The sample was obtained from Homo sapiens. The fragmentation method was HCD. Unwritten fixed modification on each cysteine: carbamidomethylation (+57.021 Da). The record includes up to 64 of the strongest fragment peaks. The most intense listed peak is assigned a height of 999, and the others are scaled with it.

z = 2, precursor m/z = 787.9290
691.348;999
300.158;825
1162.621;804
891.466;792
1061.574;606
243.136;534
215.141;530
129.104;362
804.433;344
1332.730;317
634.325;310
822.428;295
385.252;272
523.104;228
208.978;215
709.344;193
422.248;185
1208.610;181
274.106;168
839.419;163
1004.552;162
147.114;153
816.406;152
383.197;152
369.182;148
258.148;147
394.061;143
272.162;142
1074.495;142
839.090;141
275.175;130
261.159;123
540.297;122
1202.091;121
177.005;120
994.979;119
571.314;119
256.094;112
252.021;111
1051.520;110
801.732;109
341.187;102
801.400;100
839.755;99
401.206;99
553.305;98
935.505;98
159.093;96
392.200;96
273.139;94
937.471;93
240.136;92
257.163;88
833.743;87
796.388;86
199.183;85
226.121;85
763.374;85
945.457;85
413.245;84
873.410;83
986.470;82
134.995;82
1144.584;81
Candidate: IEGLTGLSIGPDFQK (confidence 0.99)
Modifications: none
Elemental formula: C71H115N17O23
Precursor error: +5.3 ppm
Share of listed intensity explained: 61%
Bonds covered: 12 of 14
Protein match: Calponin-2 (CNN2, Q99439)
Location: 38-52
Neutral mass: 1573.843 Da
Order taken from the database: I1-E2, P11-D12
Fragment assignments: 129.104 y1-H2O, 147.114 y1, 215.141 a2, 243.136 b2, 257.163 y2-H2O, 258.148 y2-NH3, 272.162 a3, 275.175 y2, 300.158 b3, 383.197 int. IGPD, 401.206 int. EGLT, 413.245 b4, 422.248 y3, 553.305 b6-H2O, 571.314 b6, 634.325 y5, 691.348 y6, 804.433 y7, 891.466 y8, 1004.552 y9, 1061.574 y10, 1162.621 y11, 1332.730 y13